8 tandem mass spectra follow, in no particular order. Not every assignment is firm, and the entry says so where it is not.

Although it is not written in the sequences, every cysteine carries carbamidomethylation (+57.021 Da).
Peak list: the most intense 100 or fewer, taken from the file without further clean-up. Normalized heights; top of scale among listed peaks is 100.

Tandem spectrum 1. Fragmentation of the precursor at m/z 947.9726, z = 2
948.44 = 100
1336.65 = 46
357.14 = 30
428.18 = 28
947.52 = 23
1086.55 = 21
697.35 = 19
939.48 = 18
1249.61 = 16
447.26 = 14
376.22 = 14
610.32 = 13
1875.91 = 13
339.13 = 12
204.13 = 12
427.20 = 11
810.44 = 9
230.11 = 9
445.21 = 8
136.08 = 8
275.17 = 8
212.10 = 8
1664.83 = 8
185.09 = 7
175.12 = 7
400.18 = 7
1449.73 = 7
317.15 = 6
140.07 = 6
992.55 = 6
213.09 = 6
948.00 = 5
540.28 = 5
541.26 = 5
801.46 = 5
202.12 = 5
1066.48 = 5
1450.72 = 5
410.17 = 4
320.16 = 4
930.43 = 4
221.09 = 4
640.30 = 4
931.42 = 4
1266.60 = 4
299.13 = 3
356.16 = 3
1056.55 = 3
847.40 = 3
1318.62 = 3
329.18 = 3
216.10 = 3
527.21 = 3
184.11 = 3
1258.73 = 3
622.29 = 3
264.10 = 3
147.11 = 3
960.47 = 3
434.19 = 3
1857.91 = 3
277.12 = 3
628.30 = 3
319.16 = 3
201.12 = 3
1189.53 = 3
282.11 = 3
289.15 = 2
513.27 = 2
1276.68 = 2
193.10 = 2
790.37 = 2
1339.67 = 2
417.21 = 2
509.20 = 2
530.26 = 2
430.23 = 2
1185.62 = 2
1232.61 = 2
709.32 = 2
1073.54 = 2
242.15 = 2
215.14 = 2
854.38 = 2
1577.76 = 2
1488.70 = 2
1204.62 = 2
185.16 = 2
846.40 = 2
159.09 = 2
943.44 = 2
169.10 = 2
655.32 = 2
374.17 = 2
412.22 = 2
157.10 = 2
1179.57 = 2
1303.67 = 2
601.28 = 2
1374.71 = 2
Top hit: unidentified

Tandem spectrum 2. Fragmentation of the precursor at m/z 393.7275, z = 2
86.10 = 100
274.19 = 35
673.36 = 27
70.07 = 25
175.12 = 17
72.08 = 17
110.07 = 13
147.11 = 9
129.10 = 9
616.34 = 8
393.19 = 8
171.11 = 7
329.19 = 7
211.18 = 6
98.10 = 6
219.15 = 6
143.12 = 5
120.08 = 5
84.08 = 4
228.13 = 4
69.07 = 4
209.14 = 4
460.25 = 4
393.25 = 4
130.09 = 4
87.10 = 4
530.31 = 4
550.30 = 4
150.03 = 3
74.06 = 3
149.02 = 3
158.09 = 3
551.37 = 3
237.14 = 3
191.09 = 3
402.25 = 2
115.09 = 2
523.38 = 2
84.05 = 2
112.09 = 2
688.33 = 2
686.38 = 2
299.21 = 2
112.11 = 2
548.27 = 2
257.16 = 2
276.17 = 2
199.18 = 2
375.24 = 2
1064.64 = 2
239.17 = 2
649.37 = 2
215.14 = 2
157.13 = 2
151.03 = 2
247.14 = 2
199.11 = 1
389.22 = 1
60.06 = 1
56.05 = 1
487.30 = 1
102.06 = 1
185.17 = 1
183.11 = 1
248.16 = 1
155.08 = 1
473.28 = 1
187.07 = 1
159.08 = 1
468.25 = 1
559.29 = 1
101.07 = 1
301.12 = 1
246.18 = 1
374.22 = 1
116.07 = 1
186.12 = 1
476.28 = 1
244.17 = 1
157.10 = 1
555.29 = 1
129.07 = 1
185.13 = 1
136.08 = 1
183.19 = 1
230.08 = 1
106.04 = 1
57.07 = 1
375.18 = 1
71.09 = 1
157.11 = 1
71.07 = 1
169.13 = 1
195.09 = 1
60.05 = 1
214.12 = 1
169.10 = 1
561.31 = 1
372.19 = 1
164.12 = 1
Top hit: IGGVADVR
Confidence: 0.95
Precursor mass error: +1.1 ppm; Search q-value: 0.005; Protein's organism: Streptomyces rimosus
Peak annotations:
imm(V) 72.08
imm(L/I) 86.10
imm(L/I) iso1 87.10
imm(R-NH3) 112.09
internal GV-CO 129.10
a2 143.12
internal GV 157.10
y1-H2O 157.11
y1-NH3 158.09
internal AD-CO 159.08
b2 171.11
y1 175.12
internal AD 187.07
internal GGV 214.12
b3 228.13
y2-NH3 257.16
y2 274.19
y3-NH3 372.19
y3 389.22
y4 460.25
y6 616.34
y7 673.36

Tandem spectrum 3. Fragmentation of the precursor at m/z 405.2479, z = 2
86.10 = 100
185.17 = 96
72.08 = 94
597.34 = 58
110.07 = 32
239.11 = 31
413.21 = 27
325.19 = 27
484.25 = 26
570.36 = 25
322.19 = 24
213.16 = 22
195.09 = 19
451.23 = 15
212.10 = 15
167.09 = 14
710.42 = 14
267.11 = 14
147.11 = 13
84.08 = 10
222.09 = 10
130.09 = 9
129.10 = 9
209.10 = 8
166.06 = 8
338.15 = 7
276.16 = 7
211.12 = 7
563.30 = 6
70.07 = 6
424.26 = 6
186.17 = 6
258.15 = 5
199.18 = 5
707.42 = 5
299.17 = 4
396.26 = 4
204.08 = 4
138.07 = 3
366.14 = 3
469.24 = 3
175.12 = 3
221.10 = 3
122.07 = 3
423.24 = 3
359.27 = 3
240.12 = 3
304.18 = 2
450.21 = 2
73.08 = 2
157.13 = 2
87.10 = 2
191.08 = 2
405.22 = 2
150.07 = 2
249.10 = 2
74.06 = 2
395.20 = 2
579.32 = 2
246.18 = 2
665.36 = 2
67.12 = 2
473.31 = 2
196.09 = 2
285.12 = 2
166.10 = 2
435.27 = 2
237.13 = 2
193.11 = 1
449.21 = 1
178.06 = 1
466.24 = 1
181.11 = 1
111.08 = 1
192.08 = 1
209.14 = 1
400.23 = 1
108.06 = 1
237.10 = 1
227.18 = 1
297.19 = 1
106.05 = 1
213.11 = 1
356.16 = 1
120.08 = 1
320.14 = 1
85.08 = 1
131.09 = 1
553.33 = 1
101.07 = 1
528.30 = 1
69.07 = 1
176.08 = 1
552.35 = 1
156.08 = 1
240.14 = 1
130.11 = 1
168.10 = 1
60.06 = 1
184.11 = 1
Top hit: VIIAHEK
Confidence: 0.95
Precursor mass error: +0.7 ppm; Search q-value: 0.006; Protein's organism: Streptomyces rimosus
Peak annotations:
imm(V) 72.08
imm(V) iso1 73.08
imm(K-NH3) 84.08
imm(K-NH3) iso1 85.08
imm(L/I) 86.10
imm(L/I) iso1 87.10
imm(H) 110.07
imm(H) iso1 111.08
y1-H2O 129.10
y1-NH3 130.09
y1-H2O iso1 130.11
y1-NH3 iso1 131.09
y1 147.11
internal AH-CO 181.11
a2 185.17
a2 iso1 186.17
internal II-CO 199.18
internal AH 209.10
b2 213.16
internal II 227.18
internal HE-CO 239.11
internal HE-CO iso1 240.12
internal HE-H2O 249.10
y2-H2O 258.15
internal HE 267.11
y2 276.16
y5 2+ 299.17
internal IAH 322.19
internal AHE 338.15
y3-H2O 395.20
y3 413.21
internal IIAH 435.27
internal IAHE 451.23
y4-H2O 466.24
y4 484.25
y5-H2O 579.32
y5 597.34
y6 710.42

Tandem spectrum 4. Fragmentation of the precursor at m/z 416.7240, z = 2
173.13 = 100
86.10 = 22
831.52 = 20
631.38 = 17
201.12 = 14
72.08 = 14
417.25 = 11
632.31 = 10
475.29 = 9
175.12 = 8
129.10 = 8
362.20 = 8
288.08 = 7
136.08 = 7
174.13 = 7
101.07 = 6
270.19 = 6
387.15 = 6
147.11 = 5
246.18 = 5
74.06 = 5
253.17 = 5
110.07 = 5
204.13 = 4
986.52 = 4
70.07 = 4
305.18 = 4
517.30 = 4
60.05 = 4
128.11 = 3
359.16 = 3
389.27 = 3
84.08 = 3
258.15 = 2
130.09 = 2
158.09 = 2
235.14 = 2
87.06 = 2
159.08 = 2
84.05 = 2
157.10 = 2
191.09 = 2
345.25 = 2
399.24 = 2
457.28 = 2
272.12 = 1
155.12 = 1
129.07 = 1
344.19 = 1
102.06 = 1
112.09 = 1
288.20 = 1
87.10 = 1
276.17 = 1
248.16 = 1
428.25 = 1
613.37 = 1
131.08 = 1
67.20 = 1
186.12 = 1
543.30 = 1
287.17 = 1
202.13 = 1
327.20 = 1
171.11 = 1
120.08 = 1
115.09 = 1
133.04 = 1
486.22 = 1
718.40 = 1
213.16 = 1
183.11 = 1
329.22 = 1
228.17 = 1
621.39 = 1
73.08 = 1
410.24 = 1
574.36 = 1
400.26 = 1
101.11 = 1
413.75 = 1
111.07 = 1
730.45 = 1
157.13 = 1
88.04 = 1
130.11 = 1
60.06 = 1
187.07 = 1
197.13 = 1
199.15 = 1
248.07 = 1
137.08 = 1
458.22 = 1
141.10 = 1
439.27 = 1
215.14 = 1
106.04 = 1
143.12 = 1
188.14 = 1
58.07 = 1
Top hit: SLDGDVVK
Confidence: 0.75
Peak annotations:
a1 60.05
imm(V) 72.08
imm(V) iso1 73.08
imm(K-NH3) 84.08
imm(L/I) 86.10
imm(L/I) iso1 87.10
imm(D) 88.04
imm(K) 101.11
y1-H2O 129.10
y1-NH3 130.09
y1-H2O iso1 130.11
y1 147.11
a2 173.13
a2 iso1 174.13
b2-H2O 183.11
internal VV 199.15
b2 201.12
b2 iso1 202.13
y2-H2O 228.17
y2 246.18
internal GDV 272.12
internal DGD 288.08
y3 345.25
internal DGDV 387.15
y5 517.30

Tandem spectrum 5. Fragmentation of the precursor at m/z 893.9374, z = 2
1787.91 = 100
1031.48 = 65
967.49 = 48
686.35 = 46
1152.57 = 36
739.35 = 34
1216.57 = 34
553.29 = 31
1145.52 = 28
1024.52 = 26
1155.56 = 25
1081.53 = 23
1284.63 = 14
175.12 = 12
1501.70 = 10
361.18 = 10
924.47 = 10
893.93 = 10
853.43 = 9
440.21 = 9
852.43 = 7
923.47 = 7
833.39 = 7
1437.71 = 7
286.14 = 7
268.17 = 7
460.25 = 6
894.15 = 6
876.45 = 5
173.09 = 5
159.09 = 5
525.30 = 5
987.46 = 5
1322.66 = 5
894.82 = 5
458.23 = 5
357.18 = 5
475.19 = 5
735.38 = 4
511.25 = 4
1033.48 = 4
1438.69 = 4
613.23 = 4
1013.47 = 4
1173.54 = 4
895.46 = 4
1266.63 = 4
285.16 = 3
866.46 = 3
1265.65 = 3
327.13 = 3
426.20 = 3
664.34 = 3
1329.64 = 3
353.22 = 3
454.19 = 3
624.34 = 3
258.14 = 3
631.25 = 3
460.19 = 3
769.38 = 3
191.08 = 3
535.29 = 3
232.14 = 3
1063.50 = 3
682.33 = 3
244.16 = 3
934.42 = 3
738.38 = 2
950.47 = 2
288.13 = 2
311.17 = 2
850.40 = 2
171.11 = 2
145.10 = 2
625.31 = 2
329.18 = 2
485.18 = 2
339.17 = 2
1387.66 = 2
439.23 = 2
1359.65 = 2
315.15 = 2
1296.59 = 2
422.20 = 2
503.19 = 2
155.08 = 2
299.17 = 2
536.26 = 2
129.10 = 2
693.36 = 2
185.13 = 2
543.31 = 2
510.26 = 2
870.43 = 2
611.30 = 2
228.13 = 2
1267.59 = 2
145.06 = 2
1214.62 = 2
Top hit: unidentified

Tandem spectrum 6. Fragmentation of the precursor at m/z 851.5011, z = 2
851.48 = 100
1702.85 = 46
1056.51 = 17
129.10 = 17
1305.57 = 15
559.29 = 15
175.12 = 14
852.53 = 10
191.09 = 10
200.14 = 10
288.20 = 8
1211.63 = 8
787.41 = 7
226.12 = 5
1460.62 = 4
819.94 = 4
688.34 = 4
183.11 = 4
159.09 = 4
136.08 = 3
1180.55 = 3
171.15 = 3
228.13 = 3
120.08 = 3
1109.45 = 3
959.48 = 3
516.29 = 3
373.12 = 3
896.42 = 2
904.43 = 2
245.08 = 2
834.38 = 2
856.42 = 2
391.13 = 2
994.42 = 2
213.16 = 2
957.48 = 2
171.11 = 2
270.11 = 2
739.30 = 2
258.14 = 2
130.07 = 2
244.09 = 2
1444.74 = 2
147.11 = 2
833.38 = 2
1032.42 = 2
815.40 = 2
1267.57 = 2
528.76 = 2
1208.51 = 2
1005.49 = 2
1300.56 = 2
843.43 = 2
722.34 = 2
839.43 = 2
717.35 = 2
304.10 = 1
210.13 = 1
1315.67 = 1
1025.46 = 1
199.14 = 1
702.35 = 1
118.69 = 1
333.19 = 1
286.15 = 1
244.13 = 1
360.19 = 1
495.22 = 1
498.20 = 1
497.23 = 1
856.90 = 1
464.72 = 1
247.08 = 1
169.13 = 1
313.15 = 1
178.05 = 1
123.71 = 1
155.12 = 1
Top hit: no confident match

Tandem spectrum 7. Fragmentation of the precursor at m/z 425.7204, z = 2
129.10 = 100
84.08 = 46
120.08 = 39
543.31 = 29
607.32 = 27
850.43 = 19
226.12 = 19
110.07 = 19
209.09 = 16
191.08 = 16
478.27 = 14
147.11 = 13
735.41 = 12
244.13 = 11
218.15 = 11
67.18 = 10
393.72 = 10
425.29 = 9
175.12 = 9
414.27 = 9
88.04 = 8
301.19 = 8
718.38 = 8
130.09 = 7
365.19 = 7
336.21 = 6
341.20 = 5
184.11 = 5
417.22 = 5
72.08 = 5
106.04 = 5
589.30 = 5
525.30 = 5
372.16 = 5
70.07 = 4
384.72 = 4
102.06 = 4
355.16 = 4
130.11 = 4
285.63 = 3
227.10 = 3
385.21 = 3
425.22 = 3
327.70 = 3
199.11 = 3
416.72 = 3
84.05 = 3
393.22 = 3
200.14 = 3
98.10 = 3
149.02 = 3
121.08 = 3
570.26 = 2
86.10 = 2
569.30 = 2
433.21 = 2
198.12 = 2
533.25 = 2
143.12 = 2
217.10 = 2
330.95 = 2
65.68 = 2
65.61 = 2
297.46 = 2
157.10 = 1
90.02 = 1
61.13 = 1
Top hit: DKELM(ox)AK
Confidence: 0.98
Precursor mass error: -0.4 ppm; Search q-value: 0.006; Protein's organism: Streptomyces rimosus
Peak annotations:
imm(E-H2O) 84.05
imm(K-NH3) 84.08
imm(L/I) 86.10
a1 88.04
imm(E) 102.06
y1-H2O 129.10
y1-NH3 130.09
y1-H2O iso1 130.11
y1 147.11
y2-H2O 200.14
y2 218.15
b2-H2O 226.12
b2-NH3 227.10
b2 244.13
y3-CH4SO 301.19
b3-H2O 355.16
y3 365.19
parent-CH4SO 2+ 393.72
y4-CH4SO 414.27
parent-H2O 2+ 416.72
parent-NH3 2+ 417.22
y4 478.27
y5-CH4SO 543.31
y5-H2O 589.30
y5 607.32
y6-NH3 718.38
y6 735.41
parent 850.43

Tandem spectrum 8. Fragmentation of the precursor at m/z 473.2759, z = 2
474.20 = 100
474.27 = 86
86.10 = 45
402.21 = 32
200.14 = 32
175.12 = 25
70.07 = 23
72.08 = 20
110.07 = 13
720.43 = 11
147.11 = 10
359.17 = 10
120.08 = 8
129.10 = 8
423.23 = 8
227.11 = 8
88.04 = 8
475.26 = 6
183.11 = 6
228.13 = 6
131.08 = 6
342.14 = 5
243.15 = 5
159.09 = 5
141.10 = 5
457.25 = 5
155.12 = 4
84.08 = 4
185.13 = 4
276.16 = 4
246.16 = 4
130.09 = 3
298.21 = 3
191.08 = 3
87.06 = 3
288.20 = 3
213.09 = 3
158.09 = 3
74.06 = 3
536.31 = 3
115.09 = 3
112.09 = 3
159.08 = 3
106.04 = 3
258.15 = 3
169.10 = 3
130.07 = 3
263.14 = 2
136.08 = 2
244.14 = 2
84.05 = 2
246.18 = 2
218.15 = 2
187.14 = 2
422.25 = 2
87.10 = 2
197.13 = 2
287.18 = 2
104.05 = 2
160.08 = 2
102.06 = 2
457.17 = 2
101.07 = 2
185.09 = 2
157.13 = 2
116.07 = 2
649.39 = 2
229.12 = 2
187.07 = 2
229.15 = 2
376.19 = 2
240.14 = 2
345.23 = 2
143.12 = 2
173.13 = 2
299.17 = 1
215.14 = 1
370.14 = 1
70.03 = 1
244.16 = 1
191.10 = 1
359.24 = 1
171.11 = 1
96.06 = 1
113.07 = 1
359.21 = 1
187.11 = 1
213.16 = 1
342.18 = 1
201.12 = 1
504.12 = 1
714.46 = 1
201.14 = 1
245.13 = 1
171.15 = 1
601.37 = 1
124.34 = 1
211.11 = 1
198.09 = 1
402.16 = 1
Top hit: none found

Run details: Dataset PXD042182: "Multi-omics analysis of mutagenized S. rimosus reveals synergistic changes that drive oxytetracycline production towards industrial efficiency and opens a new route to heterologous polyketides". Derived from Streptomyces rimosus subsp. rimosus. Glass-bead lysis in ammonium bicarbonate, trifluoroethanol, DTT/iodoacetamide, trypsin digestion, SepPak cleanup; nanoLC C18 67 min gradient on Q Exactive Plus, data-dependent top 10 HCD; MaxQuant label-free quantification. Proteolysis: trypsin. These are deconvoluted peaks, so an ion of higher charge, the precursor included, can appear at its 1+ m/z.